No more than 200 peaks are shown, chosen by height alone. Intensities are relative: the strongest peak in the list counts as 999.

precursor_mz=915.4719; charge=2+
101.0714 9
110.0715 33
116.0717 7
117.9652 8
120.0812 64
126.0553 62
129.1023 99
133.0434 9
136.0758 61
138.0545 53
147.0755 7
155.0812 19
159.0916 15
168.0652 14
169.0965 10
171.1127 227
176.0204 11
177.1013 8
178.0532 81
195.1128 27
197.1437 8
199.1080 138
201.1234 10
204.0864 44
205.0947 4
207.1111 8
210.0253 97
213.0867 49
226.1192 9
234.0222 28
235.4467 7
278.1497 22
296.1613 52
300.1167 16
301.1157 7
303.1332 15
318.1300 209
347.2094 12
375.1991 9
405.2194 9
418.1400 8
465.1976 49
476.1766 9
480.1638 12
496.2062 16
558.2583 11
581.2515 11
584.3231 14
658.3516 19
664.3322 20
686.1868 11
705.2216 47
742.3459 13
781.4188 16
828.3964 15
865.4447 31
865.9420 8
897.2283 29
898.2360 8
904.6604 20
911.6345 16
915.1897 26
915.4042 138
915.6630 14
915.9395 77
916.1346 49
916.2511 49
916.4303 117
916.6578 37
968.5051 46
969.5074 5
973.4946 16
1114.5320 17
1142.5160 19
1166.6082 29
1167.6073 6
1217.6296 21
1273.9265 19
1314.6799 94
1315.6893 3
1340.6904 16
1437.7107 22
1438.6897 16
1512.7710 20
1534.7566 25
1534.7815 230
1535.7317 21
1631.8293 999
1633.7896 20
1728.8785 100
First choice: TPPPPAYESIIKAFPDS
Est. probability: 99%
Competing matches: none in contention
Mods: none
Molecular formula: C86H128N18O26
Calculated mass: 1828.9247 Da
Share of listed intensity explained: 57%
Bonds covered: 8 of 16
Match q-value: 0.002
Taxon: Homo sapiens
Stretches of unproven order: A6-I11, K12-A13, P15-S17
Ion assignments: y3 at 318.1300, y4 at 465.1976, y6 at 664.3322, y12 at 1340.6904, y13 at 1437.7107, y14 at 1534.7815, y15 at 1631.8293, y16 at 1728.8785, b2 at 199.1080, b3 at 296.1613, b11 at 1166.6082, y3-H2O at 300.1167, b3-H2O at 278.1497, b4-H2O at 375.1991, a2 at 171.1127, int PA at 169.0965, int PP at 195.1128, int SI at 201.1234, int PD at 213.0867, int KAF at 347.2094, int PPAYE at 558.2583, immonium F at 120.0812, immonium Y at 136.0758, b11 M+1 at 1167.6073

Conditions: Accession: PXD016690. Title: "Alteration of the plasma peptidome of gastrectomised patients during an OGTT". Biological source: Homo sapiens. Sample conditions: material: blood plasma; extract: acetonitrile precipitation and HLB solid-phase extraction (peptides). Data were acquired on peptides that had not been treated with a protease. Measurements were performed with Q Exactive as the instrument.